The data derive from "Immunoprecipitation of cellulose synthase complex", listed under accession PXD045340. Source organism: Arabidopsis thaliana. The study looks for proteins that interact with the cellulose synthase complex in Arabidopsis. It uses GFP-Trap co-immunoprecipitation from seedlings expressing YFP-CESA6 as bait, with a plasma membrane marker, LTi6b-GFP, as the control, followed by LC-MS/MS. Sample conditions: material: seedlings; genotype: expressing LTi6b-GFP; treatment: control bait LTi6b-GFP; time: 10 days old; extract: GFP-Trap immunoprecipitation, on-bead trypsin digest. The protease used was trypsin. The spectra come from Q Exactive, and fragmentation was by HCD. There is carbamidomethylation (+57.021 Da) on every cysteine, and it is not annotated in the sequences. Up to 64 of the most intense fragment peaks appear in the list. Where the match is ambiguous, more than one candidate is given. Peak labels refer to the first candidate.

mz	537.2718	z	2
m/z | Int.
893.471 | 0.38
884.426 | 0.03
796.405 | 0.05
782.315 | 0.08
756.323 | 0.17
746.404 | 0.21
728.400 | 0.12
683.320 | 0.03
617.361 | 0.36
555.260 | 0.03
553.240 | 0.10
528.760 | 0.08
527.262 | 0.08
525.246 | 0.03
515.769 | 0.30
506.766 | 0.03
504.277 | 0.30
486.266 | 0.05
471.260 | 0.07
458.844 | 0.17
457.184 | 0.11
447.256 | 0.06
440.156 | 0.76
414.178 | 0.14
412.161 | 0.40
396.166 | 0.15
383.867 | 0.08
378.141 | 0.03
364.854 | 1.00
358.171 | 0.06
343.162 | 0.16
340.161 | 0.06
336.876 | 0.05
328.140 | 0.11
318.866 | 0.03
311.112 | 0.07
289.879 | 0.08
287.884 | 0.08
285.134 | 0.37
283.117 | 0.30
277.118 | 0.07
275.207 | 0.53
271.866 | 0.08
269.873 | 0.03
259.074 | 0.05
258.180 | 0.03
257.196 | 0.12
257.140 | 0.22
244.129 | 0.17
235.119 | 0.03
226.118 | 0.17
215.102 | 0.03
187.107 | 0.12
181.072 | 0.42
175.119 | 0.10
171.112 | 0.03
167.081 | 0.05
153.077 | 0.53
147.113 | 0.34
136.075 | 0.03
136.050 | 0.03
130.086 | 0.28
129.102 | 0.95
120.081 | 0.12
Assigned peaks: 129.102 is y1-H2O, 153.077 is a1, 275.207 is y2, 181.072 is b1, 893.471 is y8, 617.361 is y6, 147.113 is y1, 504.277 is y5, 130.086 is y1-NH3, 746.404 is y7, 244.129 is y5-NH3++, 343.162 is IGGD internal, 120.081 is immonium F, 257.196 is y2-H2O, 728.400 is y7-H2O, 328.140 is b2, 457.184 is b3, 528.760 is prec-NH3++, 447.256 is y4, 358.171 is GGDK internal, 486.266 is y5-H2O, 258.180 is y2-NH3
Proposed sequence: [Carbamyl]-HFEIGGDKK
Probability: 0.90
Modifications: carbamylation on the N-terminus
Precursor mass error: -1.0 ppm
Share of listed intensity explained: 48%
Bonds covered: 7 of 8
Observed mass: 1072.529 Da
Residues the ladder does not order: G6-D7